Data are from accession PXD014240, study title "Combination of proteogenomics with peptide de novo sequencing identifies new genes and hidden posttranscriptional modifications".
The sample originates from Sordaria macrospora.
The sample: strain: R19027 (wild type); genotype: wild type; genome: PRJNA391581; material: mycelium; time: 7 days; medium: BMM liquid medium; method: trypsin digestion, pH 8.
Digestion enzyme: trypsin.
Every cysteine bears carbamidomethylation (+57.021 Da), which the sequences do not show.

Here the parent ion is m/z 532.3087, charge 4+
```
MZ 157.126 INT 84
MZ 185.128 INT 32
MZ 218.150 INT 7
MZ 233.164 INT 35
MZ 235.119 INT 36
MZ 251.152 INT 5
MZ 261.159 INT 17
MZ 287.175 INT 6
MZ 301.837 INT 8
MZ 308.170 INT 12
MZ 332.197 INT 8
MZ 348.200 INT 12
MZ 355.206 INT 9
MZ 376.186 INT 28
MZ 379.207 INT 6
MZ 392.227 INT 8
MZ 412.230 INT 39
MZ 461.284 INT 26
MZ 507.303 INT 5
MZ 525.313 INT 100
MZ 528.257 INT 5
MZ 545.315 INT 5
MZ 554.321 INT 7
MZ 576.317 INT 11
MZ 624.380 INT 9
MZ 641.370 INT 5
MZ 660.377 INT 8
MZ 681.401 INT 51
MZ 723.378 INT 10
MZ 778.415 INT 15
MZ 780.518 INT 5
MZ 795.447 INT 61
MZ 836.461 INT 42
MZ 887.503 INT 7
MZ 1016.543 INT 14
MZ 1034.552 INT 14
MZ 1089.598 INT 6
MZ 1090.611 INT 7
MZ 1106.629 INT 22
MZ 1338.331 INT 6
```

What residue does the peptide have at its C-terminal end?
Lysine, written K.

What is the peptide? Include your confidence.
AIFLDPHLLPTLNGVLGHAK (0.99)

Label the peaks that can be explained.
- b2, 185.128
- y2, 218.150
- internal IF-CO, 233.164
- internal PH, 235.119
- internal HL, 251.152
- internal IF, 261.159
- internal LGH, 308.170
- b3, 332.197
- internal PHL, 348.200
- y3, 355.206
- internal FLD, 376.186
- internal LGHA, 379.207
- y4, 412.230
- internal PHLL, 461.284
- y5, 525.313
- y6, 624.380
- y7, 681.401
- y8-NH3, 778.415
- y8, 795.447
- y11-NH3, 1089.598
- y11, 1106.629

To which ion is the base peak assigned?
Identity of m/z 525.313: y5 - the last 5 residues (LGHAK), charge 1+.

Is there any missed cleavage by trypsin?
Count: 0.

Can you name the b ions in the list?
b2 and b3.

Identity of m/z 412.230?
The peak at m/z 412.230 belongs to y4, i.e. the last 4 residues (GHAK), charge 1+.